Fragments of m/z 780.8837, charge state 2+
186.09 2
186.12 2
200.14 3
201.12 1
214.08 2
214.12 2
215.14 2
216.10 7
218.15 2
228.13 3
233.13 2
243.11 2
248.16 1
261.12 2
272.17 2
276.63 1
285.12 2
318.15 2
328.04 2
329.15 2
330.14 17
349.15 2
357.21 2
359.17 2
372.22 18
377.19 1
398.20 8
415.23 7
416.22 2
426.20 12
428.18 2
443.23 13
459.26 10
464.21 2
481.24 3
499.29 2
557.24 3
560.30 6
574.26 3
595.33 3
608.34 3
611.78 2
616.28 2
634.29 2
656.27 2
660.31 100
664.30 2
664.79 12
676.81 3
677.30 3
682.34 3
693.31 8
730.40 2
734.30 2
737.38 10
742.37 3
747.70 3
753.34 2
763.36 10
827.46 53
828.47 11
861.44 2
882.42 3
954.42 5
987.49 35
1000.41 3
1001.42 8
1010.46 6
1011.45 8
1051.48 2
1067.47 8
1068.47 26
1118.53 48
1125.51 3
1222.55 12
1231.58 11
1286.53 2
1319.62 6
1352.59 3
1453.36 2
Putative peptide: SGANIMC(cam)PGLTSPGAK
Estimated probability: 0.99
Alternative assignments: nothing close
Mass error: +5.9 ppm; Intensity explained: 41%; Neutral mass: 1559.753 Da; Residues the ladder does not order: S1-A3, G9-L10, P13-G14, A15-K16
Labelled peaks:
ion	m/z
y2-H2O	200.14
y2-NH3	201.12
b3	216.10
y2	218.15
internal GAN	243.11
b4	330.14
internal NIM	359.17
y4	372.22
a5	415.23
b5-NH3	426.20
b5	443.23
y5	459.26
b6-NH3	557.24
y6	560.30
b6	574.26
y8	730.40
b7	734.30
y9	827.46
y10	987.49
y11	1118.53

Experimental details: Sample: Homo sapiens. Experimental condition: material: cell lysate tryptic digest; method: 1D RP UHPLC-MS/MS, 360 min gradient. Peptide fragmentation: HCD.